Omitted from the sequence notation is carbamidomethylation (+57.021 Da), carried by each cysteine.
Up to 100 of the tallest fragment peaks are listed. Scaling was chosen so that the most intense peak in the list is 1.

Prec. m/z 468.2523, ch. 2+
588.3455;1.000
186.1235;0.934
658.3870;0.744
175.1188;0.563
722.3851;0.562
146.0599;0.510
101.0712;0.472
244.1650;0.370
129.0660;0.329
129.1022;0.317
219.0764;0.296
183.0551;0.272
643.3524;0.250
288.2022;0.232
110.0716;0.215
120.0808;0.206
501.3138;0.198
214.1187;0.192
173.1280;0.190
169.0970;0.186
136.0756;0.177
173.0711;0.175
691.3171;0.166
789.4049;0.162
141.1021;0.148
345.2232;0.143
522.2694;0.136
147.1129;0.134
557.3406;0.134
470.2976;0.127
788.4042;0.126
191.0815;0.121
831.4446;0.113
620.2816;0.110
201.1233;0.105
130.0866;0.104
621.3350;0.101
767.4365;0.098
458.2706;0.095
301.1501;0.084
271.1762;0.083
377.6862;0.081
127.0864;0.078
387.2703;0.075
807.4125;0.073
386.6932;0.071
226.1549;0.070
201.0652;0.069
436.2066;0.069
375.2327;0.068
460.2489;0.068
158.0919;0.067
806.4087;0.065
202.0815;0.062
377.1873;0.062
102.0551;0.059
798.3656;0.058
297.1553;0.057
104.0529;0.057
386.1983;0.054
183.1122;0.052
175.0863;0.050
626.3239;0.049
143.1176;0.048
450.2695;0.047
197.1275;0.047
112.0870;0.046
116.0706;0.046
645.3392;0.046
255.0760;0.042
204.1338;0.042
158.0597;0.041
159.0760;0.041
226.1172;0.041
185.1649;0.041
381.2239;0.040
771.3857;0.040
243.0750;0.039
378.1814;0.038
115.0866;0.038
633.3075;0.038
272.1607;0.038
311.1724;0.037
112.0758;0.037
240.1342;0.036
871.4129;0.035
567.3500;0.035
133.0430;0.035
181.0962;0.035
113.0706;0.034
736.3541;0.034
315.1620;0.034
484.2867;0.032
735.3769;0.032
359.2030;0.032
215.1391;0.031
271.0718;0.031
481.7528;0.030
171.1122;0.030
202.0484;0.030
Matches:
  NVTVM[Oxidation]SLR (confidence 0.99)
PTMs: oxidation on M5
Formula: C38H70N12O13S
Error: -0.6 ppm
Matched intensity: 31%
From protein: Leucine-rich repeat-containing protein 7 (Lrrc7, Q80TE7)
Position in protein: 346-353
Species: Mus musculus
Neutral mass: 934.490 Da
Residues whose order the peaks leave open: N1-V2
Peaks accounted for: 104.0529 = immonium M, 112.0870 = immonium R-NH3, 158.0919 = y1-NH3+, 175.1188 = y1+, 186.1235 = a2+, 214.1187 = b2+, 271.1762 = y2-NH3+, 288.2022 = y2+, 297.1553 = b3-H2O+, 311.1724 = y5++, 315.1620 = b3+, 375.2327 = y3+, 458.2706 = y4-CH4SO+, 522.2694 = y4+, 557.3406 = y5-CH4SO+, 621.3350 = y5+, 658.3870 = y6-CH4SO+, 722.3851 = y6+
Probably co-isolated: KVIEPM[Oxidation]ACDGLR (3+, m/z 468.90): 345.2232 = y3+, 460.2489 = y4+, 470.2976 = b4+, 567.3500 = b5+, 620.2816 = y5+, 691.3171 = y6+

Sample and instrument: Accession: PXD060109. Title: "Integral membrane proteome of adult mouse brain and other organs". Derived from Mus musculus. The sample: genotype: wild type; material: forebrain; extract: integral membrane fraction (carbonate-extracted); time: adult. The protease here was trypsin.